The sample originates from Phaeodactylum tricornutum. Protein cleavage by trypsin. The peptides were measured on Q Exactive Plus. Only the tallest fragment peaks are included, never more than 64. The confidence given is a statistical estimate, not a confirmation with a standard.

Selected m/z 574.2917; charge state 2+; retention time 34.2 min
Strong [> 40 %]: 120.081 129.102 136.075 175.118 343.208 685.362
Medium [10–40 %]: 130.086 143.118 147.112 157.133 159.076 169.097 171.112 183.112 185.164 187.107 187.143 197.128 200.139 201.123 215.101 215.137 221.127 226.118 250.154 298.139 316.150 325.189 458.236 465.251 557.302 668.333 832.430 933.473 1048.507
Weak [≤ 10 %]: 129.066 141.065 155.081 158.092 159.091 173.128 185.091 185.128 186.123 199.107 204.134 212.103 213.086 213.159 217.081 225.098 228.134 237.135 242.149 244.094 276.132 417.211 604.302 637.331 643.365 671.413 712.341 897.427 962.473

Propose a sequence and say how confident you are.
{"VDTFQVDPAR": "99%"}

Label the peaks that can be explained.
120.081  imm F
158.092  y1-17
175.118  y1
187.107  a2
215.101  b2
298.139  b3-18
316.150  b3
343.208  y3
458.236  y4
557.302  y5
668.333  y6-17
685.362  y6
832.430  y7
933.473  y8
1048.507  y9

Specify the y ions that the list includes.
y1, y3, y4, y5, y6, y7, y8 and y9.

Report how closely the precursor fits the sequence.
A theoretical m/z of 574.2907 puts the error at +1.7 ppm.

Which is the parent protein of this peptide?
ABC transporter domain-containing protein (PTTT1_LOCUS28621, A0A8J9SP68), residues 25 to 34.

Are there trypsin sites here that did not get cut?
It has none.